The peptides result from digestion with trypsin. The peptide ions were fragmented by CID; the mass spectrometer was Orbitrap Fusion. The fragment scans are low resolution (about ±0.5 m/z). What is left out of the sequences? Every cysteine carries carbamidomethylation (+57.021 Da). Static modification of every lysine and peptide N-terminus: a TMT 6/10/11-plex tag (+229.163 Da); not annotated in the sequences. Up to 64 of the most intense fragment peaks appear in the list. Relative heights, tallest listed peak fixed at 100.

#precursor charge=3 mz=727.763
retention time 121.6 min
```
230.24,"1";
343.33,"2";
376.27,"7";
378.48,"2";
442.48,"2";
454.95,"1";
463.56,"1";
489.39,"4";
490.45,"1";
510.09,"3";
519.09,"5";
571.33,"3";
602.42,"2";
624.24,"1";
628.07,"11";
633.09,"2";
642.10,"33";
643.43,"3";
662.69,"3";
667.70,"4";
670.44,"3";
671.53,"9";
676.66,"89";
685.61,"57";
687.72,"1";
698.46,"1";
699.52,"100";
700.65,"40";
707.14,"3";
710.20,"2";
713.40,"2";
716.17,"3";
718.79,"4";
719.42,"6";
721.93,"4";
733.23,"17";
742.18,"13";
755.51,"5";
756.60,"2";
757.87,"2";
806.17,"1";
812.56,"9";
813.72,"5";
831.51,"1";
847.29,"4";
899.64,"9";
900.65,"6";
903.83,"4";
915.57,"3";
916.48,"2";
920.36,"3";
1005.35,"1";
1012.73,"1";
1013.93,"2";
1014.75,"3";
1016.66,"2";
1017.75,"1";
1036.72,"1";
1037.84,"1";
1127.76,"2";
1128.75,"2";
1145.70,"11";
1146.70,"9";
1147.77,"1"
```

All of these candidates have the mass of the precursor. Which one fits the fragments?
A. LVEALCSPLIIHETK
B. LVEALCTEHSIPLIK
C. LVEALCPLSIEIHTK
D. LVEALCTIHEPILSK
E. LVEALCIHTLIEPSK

(B)
The counts of b and y ions that match are 11 for A, 23 for B, 12 for C, 14 for D and 13 for E.

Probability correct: 0.99
Explained peaks: {"y(1)": 376.27, "y(2)": 489.39, "y(3)": 602.42, "y(4)": 699.52, "y(5)": 812.56, "y(6)": 899.64, "y(7)": 1036.72, "y(7)++": 519.09, "b(3)": 571.33, "b(5)": 755.51, "b(6)": 915.57, "b(7)": 1016.66, "b(8)": 1145.70, "b(9)++": 642.10, "b(10)++": 685.61, "b(11)++": 742.18, "b(10)-H2O++": 676.66, "b(11)-H2O++": 733.23, "p-H2O+++": 721.93, "y(2) 13C": 490.45, "y(4) 13C": 700.65, "b(5) 13C": 756.60, "y(5) 13C": 813.72, "y(6) 13C": 900.65, "b(6) 13C": 916.48, "b(7) 13C": 1017.75, "y(7) 13C": 1037.84, "b(8) 13C": 1146.70}